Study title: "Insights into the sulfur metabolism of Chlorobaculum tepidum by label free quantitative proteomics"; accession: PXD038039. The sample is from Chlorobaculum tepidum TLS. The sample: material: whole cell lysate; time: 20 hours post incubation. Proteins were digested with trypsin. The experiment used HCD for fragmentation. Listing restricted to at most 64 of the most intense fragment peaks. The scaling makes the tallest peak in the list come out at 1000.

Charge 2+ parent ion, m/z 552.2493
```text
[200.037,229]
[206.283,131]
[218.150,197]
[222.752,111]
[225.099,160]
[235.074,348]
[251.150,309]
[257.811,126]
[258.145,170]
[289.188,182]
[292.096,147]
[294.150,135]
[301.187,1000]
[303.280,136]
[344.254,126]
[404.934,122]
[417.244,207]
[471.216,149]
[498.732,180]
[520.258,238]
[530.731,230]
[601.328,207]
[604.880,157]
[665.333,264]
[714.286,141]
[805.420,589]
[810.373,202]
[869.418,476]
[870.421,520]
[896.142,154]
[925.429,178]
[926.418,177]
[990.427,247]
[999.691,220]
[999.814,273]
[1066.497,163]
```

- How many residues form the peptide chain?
  11 amino acid residues.

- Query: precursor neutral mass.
  The value is 1102.484 Da, the product of (m/z − 1.00728) and 2.

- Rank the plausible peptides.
  1. SM[Oxidation]GFM[Oxidation]TGAAAK - 0.99

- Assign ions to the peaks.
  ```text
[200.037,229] n/a
[206.283,131] n/a
[218.150,197] y2
[222.752,111] n/a
[225.099,160] n/a
[235.074,348] b2
[251.150,309] n/a
[257.811,126] n/a
[258.145,170] n/a
[289.188,182] y3
[292.096,147] b3
[294.150,135] n/a
[301.187,1000] n/a
[303.280,136] n/a
[344.254,126] n/a
[404.934,122] n/a
[417.244,207] y5
[471.216,149] n/a
[498.732,180] n/a
[520.258,238] n/a
[530.731,230] n/a
[601.328,207] y7-CH4SO
[604.880,157] n/a
[665.333,264] y7
[714.286,141] n/a
[805.420,589] y9-CH4SO
[810.373,202] n/a
[869.418,476] y9
[870.421,520] y9 isotope
[896.142,154] n/a
[925.429,178] n/a
[926.418,177] n/a
[990.427,247] n/a
[999.691,220] n/a
[999.814,273] n/a
[1066.497,163] n/a
```

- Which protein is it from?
  DNA ligase (ligA, Q8KF74), residues 255 to 265.